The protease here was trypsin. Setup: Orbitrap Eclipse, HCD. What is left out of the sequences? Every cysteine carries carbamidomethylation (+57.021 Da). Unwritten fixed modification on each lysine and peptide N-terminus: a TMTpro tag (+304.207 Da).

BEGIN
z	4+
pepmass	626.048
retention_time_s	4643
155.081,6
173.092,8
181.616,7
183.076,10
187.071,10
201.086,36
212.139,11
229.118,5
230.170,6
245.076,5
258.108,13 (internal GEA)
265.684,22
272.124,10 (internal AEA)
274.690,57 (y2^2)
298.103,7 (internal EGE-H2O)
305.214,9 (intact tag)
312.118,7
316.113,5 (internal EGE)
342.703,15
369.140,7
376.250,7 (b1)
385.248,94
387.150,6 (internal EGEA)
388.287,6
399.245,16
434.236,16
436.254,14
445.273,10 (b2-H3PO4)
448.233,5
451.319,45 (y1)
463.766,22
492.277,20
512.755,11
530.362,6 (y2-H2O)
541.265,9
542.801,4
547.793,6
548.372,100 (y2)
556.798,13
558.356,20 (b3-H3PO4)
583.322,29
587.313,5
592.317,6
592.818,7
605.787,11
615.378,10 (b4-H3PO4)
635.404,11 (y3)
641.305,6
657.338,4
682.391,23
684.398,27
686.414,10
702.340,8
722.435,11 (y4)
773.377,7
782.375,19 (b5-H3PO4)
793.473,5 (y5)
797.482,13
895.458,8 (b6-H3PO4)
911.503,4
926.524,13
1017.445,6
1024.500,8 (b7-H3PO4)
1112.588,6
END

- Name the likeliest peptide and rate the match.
  AS(ph)LGS(ph)LEGEAEAEASSPK, confident

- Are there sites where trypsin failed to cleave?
  No.